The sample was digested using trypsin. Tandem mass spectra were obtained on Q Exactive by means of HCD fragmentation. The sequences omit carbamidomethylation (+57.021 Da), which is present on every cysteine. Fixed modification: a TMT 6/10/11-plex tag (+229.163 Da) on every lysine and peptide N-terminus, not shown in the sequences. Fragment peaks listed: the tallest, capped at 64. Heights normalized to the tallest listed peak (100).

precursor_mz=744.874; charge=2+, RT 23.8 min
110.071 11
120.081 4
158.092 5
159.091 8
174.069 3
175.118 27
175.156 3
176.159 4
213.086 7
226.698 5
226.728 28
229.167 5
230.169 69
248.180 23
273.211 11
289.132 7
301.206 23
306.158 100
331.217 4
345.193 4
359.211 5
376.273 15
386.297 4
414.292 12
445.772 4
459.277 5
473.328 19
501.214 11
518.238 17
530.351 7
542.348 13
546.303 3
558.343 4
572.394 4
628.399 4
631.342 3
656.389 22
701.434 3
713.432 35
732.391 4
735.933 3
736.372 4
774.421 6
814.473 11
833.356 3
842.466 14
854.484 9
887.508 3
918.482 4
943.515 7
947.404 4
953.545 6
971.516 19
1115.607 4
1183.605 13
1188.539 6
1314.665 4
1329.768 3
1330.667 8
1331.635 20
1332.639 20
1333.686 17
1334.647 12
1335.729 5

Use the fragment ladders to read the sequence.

Precursor m/z 744.874, charge 2+, neutral mass 1487.733 Da.

The y ions, taken from the C-terminus, build up from water plus a proton (19.018):
y1 175.118: +156.100 = R
y2 306.158: +131.040 = M
y4 518.238: +212.080 = a mass that would fit D + P
y6 833.356: +315.118 = a mass that would fit E + W
y7 947.404: +114.048 = N
y9 1188.539: +241.135 = a mass that would fit L/I + Q
Remainder from the last y ion to MH+: 300.20 = A with the terminal +229.16

Reading from the N-terminal end, the b series starts at a proton (1.007):
b1 301.206: +300.199 = A with the terminal +229.16
b2 414.292: +113.086 = L/I
b3 542.348: +128.056 = Q
b4 656.389: +114.041 = N
b5 842.466: +186.077 = W
b6 971.516: +129.050 = E

Putting the steps together: ALQNWE[212.080 Da]MR. This is not a full sequence. Read L as L or I.

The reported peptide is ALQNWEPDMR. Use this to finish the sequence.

PD accounts for the 212.080 gap (calc. 212.080).
The whole peptide comes to 1487.739 Da, against 1487.733 measured.

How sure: confident, 99%
Interpreted peaks: 158.092 y1-NH3, 159.091 imm(W), 175.118 y1, 213.086 internal PD, 230.169 cleaved tag, 273.211 a1, 289.132 y2-NH3, 301.206 b1, 306.158 y2, 386.297 a2, 414.292 b2, 501.214 y4-NH3, 518.238 y4, 542.348 b3, 628.399 a4, 656.389 b4, 814.473 a5, 833.356 y6, 842.466 b5, 943.515 a6, 947.404 y7, 971.516 b6, 1188.539 y9